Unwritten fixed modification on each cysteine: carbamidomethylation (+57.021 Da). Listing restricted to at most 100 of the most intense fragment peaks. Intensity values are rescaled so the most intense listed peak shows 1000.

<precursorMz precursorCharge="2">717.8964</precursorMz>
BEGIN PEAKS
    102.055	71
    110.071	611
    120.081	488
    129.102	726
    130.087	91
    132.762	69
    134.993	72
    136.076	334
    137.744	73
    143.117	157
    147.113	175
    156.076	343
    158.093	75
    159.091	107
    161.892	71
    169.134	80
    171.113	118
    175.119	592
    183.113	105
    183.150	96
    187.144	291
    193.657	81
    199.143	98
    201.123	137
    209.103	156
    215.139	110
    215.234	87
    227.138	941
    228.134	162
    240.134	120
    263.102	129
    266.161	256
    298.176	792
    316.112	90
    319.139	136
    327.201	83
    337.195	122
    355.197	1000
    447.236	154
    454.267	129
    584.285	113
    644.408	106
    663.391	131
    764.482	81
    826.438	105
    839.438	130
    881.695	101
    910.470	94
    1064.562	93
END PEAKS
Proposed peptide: (+27.99)-VVAGVAAALAHKYH
ID confidence: probable, 90%
Theoretical neutral mass: 1433.7779 Da; Error: +0.2 ppm; Matched intensity: 56%; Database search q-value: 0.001
Peak annotations: 355.197: b4; 227.138: b2; 298.176: b3; 110.071: imm H; 156.076: y1; 136.076: imm Y; 266.161: int. HK; 228.134: int. VAG; 143.117: int. VA-CO; 209.103: int. AH; 447.236: y3; 319.139: y2; 839.438: y7; 454.267: b5; 337.195: int. AHK; 171.113: int. VA; 584.285: y4; 199.143: a2; 327.201: a4

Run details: In terms of species, the sample is from Mus musculus. Protein digestion was performed with trypsin. MS/MS on Q Exactive HF, fragmentation by HCD.